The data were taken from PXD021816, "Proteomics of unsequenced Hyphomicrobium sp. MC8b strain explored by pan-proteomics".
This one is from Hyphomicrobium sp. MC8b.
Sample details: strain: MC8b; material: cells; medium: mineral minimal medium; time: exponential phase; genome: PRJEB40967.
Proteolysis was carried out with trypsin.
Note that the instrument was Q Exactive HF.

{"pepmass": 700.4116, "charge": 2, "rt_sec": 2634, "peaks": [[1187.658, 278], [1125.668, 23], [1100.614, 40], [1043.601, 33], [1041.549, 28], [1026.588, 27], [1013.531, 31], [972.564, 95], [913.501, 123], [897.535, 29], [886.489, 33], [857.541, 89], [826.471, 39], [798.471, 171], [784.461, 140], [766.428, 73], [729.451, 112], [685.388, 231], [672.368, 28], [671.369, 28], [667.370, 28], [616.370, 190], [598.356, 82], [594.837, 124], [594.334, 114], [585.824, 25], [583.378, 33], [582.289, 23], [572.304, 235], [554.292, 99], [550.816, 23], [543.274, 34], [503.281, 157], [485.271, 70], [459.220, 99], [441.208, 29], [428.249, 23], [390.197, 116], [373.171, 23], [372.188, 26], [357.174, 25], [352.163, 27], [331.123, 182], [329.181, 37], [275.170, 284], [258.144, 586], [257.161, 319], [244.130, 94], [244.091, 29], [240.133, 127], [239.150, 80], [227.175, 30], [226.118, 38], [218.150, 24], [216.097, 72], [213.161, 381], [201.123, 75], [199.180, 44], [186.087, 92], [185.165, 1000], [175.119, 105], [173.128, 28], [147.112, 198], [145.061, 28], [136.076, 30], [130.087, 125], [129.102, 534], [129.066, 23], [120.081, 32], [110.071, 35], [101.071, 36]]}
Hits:
- VLSGADKIILDQK - high
Molecular formula: C62H110N16O20; Error: +0.3 ppm; Bonds covered: 11 of 12; Source protein: Protein HflK (SAMN04488557_2656, A0A1I7NPR9); Order not fixed by the main ion series: V1-L2
Labelled peaks: 101.071 is Q immonium, 129.066 is int GA, 129.102 is y(1)-H2O, 130.087 is y(1)-NH3, 145.061 is int SG, 147.112 is y(1), 173.128 is int LS-CO, 185.165 is a(2), 199.180 is int II-CO, 201.123 is int LS, 213.161 is b(2), 216.097 is int SGA, 227.175 is int II, 244.091 is int DQ, 244.130 is int DK, 257.161 is y(2)-H2O, 258.144 is y(2)-NH3, 275.170 is y(2), 329.181 is int LSGA, 331.123 is int SGAD, 357.174 is int LDQ, 372.188 is y(3)-H2O, 373.171 is y(3)-NH3, 390.197 is y(3), 428.249 is b(5), 485.271 is y(4)-H2O, 503.281 is y(4), 543.274 is b(6), 550.816 is y(10)^2+, 585.824 is y(11)-NH3^2+, 594.334 is y(11)^2+, 594.837 is y(11)^2+ isotope, 598.356 is y(5)-H2O, 616.370 is y(5), 671.369 is b(7), 729.451 is y(6), 784.461 is b(8), 857.541 is y(7), 897.535 is b(9), 972.564 is y(8), 1026.588 is y(9)-NH3, 1043.601 is y(9), 1100.614 is y(10), 1187.658 is y(11)